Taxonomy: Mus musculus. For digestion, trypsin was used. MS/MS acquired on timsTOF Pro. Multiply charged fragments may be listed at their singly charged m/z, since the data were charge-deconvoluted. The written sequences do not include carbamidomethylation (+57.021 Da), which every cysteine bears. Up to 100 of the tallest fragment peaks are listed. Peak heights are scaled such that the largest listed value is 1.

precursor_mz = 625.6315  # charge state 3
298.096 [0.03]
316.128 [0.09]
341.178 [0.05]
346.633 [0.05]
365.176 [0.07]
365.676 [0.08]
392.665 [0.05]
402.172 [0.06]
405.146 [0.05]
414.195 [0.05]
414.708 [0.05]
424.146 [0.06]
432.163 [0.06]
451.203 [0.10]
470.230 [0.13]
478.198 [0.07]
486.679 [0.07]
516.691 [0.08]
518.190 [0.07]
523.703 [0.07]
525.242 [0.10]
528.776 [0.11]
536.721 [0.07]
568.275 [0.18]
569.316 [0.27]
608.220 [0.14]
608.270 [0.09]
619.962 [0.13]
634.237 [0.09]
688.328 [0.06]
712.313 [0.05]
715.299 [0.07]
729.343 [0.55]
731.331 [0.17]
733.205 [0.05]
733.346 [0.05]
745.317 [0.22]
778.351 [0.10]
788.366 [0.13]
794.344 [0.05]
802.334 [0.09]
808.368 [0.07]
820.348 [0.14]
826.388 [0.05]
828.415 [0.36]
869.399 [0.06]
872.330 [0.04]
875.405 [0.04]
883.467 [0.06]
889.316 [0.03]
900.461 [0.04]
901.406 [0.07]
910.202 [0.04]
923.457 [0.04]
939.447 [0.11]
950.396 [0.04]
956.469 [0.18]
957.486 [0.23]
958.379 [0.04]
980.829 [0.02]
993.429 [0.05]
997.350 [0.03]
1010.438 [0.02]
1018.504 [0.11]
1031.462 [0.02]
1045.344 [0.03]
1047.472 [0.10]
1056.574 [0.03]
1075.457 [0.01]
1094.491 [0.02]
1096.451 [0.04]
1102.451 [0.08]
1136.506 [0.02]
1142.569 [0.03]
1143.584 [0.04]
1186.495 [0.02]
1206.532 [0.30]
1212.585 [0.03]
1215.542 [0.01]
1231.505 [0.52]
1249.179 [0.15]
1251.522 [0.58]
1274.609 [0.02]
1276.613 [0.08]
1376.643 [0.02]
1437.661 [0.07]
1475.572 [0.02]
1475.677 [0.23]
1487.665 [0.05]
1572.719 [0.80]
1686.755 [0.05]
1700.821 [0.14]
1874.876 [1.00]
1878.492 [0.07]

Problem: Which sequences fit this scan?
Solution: SSKPSDMSVQVCGHISR [0.99]

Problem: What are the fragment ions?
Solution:
1874.876: precursor
1572.719: y14
729.343: y6
828.415: y7
569.316: y5
1475.677: y13
956.469: y8
820.348: b8
1700.821: y15
619.962: precursor-NH3(3+)
939.447: y8-NH3
451.203: b9-H2O(2+)
778.351: y14-NH3(2+)
1047.472: b10
802.334: b8-H2O
518.190: int PSDMS
901.406: b9-H2O
715.299: b7-H2O
365.176: y6(2+)
414.708: y7(2+)
712.313: y6-NH3
1142.569: y10

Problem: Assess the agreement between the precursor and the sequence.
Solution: The calculated m/z is 625.6331, so the error is -2.6 ppm.

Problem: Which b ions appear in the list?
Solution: b8 and b10.

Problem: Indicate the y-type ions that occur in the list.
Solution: y5, y6, y7, y8, y10, y13, y14 and y15.

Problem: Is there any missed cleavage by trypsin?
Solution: Zero missed sites.